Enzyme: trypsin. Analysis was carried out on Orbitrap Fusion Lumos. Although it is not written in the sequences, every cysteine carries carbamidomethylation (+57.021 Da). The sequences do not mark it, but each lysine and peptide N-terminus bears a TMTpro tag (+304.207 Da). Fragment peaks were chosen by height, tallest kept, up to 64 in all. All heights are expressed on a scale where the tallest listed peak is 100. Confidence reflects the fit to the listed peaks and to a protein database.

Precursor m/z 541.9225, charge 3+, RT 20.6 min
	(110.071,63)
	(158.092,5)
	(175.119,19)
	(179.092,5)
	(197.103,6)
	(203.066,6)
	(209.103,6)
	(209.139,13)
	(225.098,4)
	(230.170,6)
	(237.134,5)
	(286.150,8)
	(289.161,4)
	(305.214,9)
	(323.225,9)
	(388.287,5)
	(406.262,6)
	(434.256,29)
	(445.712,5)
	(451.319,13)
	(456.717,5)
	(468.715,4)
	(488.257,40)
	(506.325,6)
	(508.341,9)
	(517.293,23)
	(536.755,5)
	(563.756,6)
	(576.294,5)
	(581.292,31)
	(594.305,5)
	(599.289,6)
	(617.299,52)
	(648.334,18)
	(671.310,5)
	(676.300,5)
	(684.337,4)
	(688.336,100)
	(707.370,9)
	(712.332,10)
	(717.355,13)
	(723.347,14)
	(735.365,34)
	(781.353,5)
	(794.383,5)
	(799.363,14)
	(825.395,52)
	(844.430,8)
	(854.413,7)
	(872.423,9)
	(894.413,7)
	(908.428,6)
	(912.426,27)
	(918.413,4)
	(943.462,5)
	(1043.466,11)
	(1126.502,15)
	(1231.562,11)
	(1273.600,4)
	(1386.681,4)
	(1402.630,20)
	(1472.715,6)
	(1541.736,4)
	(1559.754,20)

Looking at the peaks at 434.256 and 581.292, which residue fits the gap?
A difference of 147.036 is observed; it matches methionine (M) with oxidation, residue mass 147.035.

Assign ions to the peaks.
H immonium = 110.071 | y1-NH3+ = 158.092 | y1+ = 175.119 | SH-CO internal = 197.103 | HA internal = 209.103 | SH internal = 225.098 | y2-NH3+ = 286.150 | intact tag = 305.214 | a1+ = 406.262 | b1+ = 434.256 | y8++ = 456.717 | b5++ = 468.715 | y4+ = 488.257 | b2-CH4SO+ = 517.293 | b2+ = 581.292 | y5-H2O+ = 599.289 | y5+ = 617.299 | b3-CH4SO+ = 648.334 | y6-NH3+ = 671.310 | a3+ = 684.337 | y6+ = 688.336 | b3+ = 712.332 | b4-CH4SO+ = 735.365 | b4-H2O+ = 781.353 | b4+ = 799.363 | y7+ = 825.395 | b5-CH4SO+ = 872.423 | y8-H2O+ = 894.413 | y8+ = 912.426 | b5-H2O+ = 918.413 | b6-CH4SO+ = 943.462 | y9+ = 1043.466 | y10-CH4SO+ = 1126.502

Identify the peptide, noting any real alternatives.
EM[Oxidation]MSHAEGQQR
Match probability: 0.99

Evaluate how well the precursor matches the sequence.
From the calculated m/z, 541.9228, an error of -0.6 ppm follows.

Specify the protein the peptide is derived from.
Oxysterol-binding protein-related protein 11 (Osbpl11, Q8CI95), residues 227 to 237.

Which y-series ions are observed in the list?
y1, y4, y5, y6, y7, y8 and y9.